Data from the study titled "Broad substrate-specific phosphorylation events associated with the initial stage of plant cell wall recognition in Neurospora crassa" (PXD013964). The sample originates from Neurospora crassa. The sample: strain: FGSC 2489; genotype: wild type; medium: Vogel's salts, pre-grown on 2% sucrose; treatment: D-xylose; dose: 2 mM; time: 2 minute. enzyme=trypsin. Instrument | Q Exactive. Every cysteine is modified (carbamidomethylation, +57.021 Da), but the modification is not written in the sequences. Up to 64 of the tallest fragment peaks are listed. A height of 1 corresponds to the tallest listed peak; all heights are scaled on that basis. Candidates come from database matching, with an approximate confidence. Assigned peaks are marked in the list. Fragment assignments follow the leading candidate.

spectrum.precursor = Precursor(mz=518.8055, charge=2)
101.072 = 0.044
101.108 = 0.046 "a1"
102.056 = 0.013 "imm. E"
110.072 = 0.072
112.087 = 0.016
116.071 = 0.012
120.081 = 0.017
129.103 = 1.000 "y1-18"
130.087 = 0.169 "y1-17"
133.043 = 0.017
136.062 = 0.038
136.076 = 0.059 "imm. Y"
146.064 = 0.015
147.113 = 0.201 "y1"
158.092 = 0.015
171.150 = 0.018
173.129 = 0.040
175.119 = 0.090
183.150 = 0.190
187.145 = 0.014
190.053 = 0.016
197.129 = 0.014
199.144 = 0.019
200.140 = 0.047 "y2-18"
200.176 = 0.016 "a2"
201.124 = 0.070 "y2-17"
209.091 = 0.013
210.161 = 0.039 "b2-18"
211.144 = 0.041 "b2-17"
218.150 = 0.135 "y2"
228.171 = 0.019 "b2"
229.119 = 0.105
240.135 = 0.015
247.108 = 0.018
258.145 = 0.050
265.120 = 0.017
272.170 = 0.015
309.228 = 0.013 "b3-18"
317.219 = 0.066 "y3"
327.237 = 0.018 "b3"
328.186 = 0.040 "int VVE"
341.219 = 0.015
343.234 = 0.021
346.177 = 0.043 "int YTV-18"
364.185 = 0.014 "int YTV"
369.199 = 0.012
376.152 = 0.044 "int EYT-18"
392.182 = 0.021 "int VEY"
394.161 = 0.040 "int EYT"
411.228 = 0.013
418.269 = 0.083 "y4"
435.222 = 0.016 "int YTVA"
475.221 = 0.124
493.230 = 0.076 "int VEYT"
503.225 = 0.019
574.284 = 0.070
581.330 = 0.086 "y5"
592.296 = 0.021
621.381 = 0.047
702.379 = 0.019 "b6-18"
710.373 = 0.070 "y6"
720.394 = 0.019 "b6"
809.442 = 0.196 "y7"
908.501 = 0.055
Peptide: KVVEYTVAK
Estimated probability: 99%
Mass error: +0.0 ppm | Explained intensity: 68% | Protein match: GTP-binding protein ypt1 (ypt-1, P33723) | Position in protein: 129-137 | Taxon: Neurospora crassa | Precursor neutral mass: 1035.596 Da | Order not fixed by the main ion series: K1-V2